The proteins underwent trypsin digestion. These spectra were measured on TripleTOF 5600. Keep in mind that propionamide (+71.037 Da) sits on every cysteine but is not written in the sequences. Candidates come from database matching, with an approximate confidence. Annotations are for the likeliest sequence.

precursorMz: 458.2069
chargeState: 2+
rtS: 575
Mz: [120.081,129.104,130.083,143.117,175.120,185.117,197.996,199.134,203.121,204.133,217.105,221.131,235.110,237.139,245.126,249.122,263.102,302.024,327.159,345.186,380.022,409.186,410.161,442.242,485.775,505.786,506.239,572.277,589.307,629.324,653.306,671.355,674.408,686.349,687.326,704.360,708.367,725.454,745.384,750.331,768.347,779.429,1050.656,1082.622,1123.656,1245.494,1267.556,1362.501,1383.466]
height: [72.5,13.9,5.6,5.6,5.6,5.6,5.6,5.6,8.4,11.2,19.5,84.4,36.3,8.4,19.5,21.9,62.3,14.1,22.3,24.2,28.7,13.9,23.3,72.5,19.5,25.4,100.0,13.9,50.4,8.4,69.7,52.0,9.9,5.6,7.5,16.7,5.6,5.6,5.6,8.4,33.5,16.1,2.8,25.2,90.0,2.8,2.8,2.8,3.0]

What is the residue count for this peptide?
A total of 7 residues.

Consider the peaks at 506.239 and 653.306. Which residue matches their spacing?
Subtraction gives 147.067, which matches the residue mass of phenylalanine (F) (147.068).

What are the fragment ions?
175.120,y1 +R
409.186,y3 +SM[Oxidation]
506.239,y4 +P
653.306,y5 +F
327.159,y5 2+
263.102,b2 +FD
345.186,y3-CH4SO
442.242,y4-CH4SO
589.307,y5-CH4SO
750.331,y6-H2O
235.110,a2
120.081,immonium F

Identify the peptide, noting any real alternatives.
{"FDFPSM[Oxidation]R": 0.99}

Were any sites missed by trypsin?
There are none.